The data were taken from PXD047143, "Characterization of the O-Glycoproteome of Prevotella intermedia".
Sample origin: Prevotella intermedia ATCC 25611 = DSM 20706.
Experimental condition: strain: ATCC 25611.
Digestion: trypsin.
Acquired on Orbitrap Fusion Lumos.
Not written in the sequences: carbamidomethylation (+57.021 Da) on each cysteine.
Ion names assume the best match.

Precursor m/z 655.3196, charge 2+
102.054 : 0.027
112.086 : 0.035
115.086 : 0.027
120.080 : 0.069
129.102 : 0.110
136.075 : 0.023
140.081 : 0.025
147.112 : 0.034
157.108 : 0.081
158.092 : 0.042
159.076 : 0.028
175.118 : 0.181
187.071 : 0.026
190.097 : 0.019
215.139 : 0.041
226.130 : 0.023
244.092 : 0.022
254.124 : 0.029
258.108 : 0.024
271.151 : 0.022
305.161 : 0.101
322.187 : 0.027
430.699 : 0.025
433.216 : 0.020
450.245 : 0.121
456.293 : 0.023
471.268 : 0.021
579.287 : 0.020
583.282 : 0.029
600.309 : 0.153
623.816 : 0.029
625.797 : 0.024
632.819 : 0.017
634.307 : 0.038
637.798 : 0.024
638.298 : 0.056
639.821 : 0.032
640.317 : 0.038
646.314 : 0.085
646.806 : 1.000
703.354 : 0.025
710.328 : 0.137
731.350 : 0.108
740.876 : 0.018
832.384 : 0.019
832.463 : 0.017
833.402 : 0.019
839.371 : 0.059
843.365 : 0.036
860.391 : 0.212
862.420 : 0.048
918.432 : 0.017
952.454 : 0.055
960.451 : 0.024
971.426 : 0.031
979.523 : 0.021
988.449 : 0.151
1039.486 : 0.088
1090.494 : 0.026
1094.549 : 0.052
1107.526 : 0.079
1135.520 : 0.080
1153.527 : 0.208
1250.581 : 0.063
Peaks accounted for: p-NH3++ (646.806), b7 (860.391), y9 (1153.527), y1 (175.118), b5 (600.309), b8 (988.449), y5 (710.328), y3 (450.245), b6 (731.350), y2-NH3 (305.161), y8 (1039.486), p-H2O++ (646.314), y1-H2O (157.108), b9 (1135.520), a9 (1107.526), imm F (120.080), y6 (839.371), y7 (952.454), y1-NH3 (158.092), b7-NH3 (843.365), imm R-NH3 (112.086), b8-NH3 (971.426), b2-NH3 (254.124), b5-NH3 (583.282), y2 (322.187), imm E (102.054), b7++ (430.699), a6 (703.354), int EQ (258.108), a8 (960.451), b2 (271.151), b4 (471.268), y3-NH3 (433.216), y4 (579.287)
Putative peptide: RNSLEMEQFR
Confidence: 0.99
PTMs: none | Mass error: +0.1 ppm | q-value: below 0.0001 | Precursor neutral mass: 1308.625 Da